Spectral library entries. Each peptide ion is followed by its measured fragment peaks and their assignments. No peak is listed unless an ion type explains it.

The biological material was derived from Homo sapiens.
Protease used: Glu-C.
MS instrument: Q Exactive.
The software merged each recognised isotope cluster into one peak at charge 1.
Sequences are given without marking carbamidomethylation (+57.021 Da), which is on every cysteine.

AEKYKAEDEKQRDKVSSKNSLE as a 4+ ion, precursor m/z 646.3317
201.087 [52] [b2]
261.144 [28] [y2]
292.165 [33] [internal KY]
492.245 [56] [b4]
620.339 [24] [b5]
677.349 [34] [y6]
759.915 [22] [y13^2]
764.379 [85] [y7]
935.448 [101] [b8]
1390.718 [42] [y12]
1518.817 [19] [y13]
1591.772 [44] [b13]
1629.854 [68] [y14-18]
1647.866 [145] [y14]
1719.866 [90] [b14]
1762.893 [31] [y15]
1790.936 [25] [a15]
1818.933 [87] [b15]
1891.943 [37] [y16]
1962.973 [125] [y17]
2073.045 [35] [y18-18]
2091.065 [105] [y18]
2217.132 [103] [b19-18]
2235.149 [219] [b19]
2254.131 [269] [y19]
2322.167 [178] [b20]
2364.205 [89] [y20-18]
2382.227 [396] [y20]
2407.256 [349] [a21]
2417.232 [143] [b21-18]
2435.252 [228] [b21]
2493.255 [64] [y21-18]
2511.265 [63] [y21]
2582.306 [999] [p]
Confidence: 0.99